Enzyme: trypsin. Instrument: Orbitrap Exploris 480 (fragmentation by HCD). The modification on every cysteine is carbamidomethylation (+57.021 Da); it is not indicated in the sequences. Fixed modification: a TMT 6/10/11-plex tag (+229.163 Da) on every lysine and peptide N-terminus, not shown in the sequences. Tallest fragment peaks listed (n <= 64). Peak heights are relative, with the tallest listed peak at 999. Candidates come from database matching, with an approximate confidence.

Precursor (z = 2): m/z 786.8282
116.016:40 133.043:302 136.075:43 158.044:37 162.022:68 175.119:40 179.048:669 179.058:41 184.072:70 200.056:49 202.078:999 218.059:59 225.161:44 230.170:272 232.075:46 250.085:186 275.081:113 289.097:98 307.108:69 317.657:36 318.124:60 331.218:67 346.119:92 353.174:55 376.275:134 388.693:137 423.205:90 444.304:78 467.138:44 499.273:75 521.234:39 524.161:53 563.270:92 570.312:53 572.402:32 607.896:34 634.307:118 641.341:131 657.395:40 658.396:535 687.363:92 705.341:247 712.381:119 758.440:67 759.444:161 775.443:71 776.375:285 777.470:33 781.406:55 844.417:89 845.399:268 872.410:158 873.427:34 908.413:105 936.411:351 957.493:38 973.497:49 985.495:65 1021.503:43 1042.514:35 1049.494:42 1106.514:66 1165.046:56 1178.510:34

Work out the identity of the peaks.
y1 +C (179.048), y2 +A (250.085), y3 +G (307.108), y4 +C (467.138), y5 +G (524.161), b3 +AM[+15.9949]D (563.270), b4 +A (634.307), b5 +A (705.341), b6 +A (776.375), b7 +C (936.411), b8 +I (1049.494), b9 +G (1106.514), y2-H2O (232.075), y3-H2O (289.097), b3-CH4SO (499.273), b4-CH4SO (570.312), b5-CH4SO (641.341), b6-CH4SO (712.381), b7-CH4SO (872.410), b8-CH4SO (985.495), b9-CH4SO (1042.514), a7 (908.413), a8 (1021.503), internal GCG (275.081), internal GCGA (346.119), Imm-C(cam) (133.043), cleaved tag (230.170)

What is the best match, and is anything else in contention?
AM[+15.9949]DAAACIGCGAC
Certainty: high